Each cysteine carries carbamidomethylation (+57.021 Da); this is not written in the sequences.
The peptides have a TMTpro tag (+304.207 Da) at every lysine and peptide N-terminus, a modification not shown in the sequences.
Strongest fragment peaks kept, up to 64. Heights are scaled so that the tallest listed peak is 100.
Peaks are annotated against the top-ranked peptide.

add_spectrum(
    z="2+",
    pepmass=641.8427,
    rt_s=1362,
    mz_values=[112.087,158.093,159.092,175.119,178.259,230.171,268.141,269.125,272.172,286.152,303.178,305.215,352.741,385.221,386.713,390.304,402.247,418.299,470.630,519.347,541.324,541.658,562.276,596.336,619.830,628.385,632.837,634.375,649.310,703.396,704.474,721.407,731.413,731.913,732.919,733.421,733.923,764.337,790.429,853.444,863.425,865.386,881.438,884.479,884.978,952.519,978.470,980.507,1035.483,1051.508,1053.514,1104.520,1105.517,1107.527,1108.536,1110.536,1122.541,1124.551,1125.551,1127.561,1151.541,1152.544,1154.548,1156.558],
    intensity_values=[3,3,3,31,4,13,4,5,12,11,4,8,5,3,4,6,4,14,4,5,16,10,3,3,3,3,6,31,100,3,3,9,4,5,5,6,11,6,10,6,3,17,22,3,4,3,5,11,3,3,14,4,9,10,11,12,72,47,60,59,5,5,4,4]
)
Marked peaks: y1 at 175.12, y2 at 303.18, y3 at 402.25, y4 at 562.28, y5 at 649.31, y6 at 764.34, y7 at 865.39, b1 at 418.30, b2 at 519.35, b3 at 634.38, b4 at 721.41, b5 at 881.44, b6 at 980.51, y1-NH3 at 158.09, y2-NH3 at 286.15, y3-NH3 at 385.22, b4-H2O at 703.40, b5-H2O at 863.43, a1 at 390.30, a5 at 853.44, precursor-H2O++ at 632.84, imm. R-NH3 at 112.09, cleaved tag at 305.22
Likeliest peptide: LTDSCVQR - 0.99
Elemental formula: C46[13C]7H92N14[15N]2O18S | Precursor mass error: +2.9 ppm | Cleavages seen: 7 of 7 | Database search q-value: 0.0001 | Species: Mus musculus | Precursor neutral mass: 1281.671 Da | Order taken from the database: none

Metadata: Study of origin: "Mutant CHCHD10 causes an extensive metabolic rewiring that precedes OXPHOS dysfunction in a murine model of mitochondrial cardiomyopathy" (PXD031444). The biological material was derived from Mus musculus. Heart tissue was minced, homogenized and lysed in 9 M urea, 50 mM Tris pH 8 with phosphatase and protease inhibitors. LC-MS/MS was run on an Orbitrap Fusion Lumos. Experimental condition: material: heart. The digestion used trypsin. How were the spectra acquired? On Orbitrap Fusion Lumos, using HCD.